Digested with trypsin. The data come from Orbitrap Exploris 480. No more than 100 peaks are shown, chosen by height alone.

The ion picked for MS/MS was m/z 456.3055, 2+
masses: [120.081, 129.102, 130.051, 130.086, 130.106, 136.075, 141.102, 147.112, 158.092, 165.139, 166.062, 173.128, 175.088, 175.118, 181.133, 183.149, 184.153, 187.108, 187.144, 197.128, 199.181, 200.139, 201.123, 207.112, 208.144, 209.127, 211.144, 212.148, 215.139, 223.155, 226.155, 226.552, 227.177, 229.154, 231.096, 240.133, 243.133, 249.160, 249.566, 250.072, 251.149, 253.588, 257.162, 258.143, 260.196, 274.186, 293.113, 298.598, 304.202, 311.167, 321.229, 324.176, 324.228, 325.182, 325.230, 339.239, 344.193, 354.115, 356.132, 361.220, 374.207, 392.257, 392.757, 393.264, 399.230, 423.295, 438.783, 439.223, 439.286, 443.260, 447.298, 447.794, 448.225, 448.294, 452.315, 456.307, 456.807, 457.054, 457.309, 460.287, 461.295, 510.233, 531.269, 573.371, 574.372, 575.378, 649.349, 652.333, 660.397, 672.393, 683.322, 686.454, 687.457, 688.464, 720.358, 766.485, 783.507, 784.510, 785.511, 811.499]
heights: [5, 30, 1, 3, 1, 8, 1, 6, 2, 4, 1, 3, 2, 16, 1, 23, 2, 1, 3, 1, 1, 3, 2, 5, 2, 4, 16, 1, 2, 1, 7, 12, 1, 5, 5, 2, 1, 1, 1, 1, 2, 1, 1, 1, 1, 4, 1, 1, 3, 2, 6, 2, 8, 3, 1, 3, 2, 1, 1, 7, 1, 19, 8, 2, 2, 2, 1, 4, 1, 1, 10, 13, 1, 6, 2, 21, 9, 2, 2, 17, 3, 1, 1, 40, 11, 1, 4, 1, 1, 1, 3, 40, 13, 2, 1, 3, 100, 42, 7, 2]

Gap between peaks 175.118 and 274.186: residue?
Observed difference: 99.068. Matching residue: valine (V). Residue mass: 99.068.

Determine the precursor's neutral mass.
M = (m/z − 1.00728) × 2 = 910.596 Da.

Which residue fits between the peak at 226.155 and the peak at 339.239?
The two peaks differ by 113.084; this matches leucine or isoleucine (L/I), residue mass 113.084.

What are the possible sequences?
KPLLVSVR (confidence 0.99)

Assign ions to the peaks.
175.12 = y1, 274.19 = y2, 361.22 = y3, 460.29 = y4, 573.37 = y5, 686.45 = y6, 783.51 = y7, 392.26 = y7++, 226.16 = b2, 339.24 = b3, 158.09 = y1-NH3, 257.16 = y2-NH3, 344.19 = y3-NH3, 443.26 = y4-NH3, 766.49 = y7-NH3, 208.14 = b2-H2O, 209.13 = b2-NH3, 321.23 = b3-H2O, 447.30 = prec-H2O++, 447.79 = prec-NH3++, 456.31 = prec++, 183.15 = PL-CO internal, 187.11 = VS internal, 199.18 = LL-CO internal, 211.14 = PL internal, 227.18 = LL internal, 324.23 = PLL internal, 423.30 = PLLV internal, 184.15 = PL-CO internal isotope, 212.15 = PL internal isotope, 325.23 = PLL internal isotope, 392.76 = y7++ isotope, 448.29 = prec-NH3++ isotope, 456.81 = prec++ isotope, 457.31 = prec++ 2nd isotope, 574.37 = y5 isotope, 575.38 = y5 2nd isotope, 687.46 = y6 isotope, 688.46 = y6 2nd isotope, 784.51 = y7 isotope, 785.51 = y7 2nd isotope

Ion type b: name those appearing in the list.
b2 and b3.

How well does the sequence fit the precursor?
Using the theoretical m/z of 456.3055, one obtains an error of +0.1 ppm.

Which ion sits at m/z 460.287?
m/z 460.287 is labelled y4, which refers to the last 4 residues (VSVR), charge 1+.